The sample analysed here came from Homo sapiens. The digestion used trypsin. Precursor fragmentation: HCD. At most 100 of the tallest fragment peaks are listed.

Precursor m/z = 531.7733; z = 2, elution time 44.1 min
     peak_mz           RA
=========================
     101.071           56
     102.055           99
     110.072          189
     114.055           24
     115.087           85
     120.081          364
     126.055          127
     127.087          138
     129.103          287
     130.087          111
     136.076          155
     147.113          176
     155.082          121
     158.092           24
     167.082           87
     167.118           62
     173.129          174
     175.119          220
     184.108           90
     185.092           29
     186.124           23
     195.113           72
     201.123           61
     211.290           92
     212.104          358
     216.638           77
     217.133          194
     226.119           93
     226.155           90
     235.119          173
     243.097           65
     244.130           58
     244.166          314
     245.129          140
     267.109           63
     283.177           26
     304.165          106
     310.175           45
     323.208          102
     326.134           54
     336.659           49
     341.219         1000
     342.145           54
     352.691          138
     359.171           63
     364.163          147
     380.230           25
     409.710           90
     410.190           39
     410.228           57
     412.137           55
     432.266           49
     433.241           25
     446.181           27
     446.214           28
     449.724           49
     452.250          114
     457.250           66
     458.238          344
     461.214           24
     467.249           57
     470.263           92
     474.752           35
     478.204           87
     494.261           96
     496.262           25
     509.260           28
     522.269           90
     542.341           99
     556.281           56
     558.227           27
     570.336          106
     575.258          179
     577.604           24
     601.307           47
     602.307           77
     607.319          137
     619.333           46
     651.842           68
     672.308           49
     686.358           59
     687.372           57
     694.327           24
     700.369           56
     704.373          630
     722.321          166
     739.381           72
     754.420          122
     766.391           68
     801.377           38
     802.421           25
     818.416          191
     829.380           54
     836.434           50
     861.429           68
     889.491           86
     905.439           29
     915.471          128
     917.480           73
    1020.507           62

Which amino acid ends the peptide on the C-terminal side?
K (lysine).

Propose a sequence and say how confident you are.
FPNPHQ(+0.98)PPK
Reliability: 0.99
Other candidates: none

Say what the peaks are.
y1 147.113, y2 244.166, y3 341.219, y4 470.263, y5 607.319, y5²⁺ 304.165, y6 704.373, y6²⁺ 352.691, y7 818.416, y7²⁺ 409.710, y8 915.471, y8²⁺ 458.238, b2 245.129, b3 359.171, b6 722.321, b7²⁺ 410.190, y1-H2O 129.103, y1-NH3 130.087, y2-H2O 226.155, y3-H2O 323.208, y4-H2O 452.250, y8-NH3²⁺ 449.724, b3-NH3 342.145, a2 217.133, a6 694.327, internal PP-CO 167.118, internal PN-CO 184.108, internal PP 195.113, internal PN 212.104, internal PH 235.119, internal HQ(+0.98) 267.109, internal PHQ(+0.98) 364.163, internal PNPH 446.214, internal PHQ(+0.98)P 461.214, internal NPHQ(+0.98) 478.204, internal PNPHQ(+0.98) 575.258, internal PNPHQ(+0.98)P 672.308, imm(H) 110.072, imm(F) 120.081

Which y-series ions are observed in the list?
y1, y2, y3, y4, y5, y6, y7 and y8.

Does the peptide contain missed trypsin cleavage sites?
No.

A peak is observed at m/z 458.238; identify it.
The annotation at m/z 458.238 is y8²⁺, which stands for the last 8 residues (PNPHQPPK), charge 2+.